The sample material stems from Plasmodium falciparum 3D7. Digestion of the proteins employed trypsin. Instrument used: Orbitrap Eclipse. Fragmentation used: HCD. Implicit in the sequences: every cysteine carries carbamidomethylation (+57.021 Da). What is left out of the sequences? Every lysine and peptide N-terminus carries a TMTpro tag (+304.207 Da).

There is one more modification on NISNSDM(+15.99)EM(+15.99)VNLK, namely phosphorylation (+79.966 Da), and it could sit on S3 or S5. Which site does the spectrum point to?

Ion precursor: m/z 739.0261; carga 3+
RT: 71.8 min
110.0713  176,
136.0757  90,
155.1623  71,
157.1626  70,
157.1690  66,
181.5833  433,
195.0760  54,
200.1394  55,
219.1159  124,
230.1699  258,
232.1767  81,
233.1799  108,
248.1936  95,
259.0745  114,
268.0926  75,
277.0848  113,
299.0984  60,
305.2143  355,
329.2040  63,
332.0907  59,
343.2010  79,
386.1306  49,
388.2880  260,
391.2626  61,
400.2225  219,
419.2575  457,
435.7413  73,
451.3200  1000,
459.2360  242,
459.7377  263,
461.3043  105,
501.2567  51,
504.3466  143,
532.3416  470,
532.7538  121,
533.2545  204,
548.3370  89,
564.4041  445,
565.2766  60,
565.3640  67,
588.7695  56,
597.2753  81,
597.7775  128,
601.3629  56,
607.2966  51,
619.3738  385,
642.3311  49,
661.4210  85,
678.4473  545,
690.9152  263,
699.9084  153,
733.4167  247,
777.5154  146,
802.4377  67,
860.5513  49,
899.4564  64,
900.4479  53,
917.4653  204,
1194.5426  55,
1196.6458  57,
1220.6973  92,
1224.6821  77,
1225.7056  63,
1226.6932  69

The modification is assigned to S5: NISNS(+79.97)DM(+15.99)EM(+15.99)VNLK. Compatible with b3 at 619.3738 and b4 at 733.4167: S5. Not compatible: S3.

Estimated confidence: very strong
Fragment ions: 259.0745 is internal-M(+15.99)E-H2O | 277.0848 is internal-M(+15.99)E | 305.2143 is cleaved tag | 391.2626 is a1 | 419.2575 is b1 | 451.3200 is y1 | 504.3466 is a2 | 532.3416 is b2 | 564.4041 is y2 | 601.3629 is b3-H2O | 619.3738 is b3 | 661.4210 is y3-NH3 | 678.4473 is y3 | 733.4167 is b4 | 777.5154 is y4 | 802.4377 is b5-H3PO4 | 860.5513 is y5-CH4SO | 917.4653 is b6-H3PO4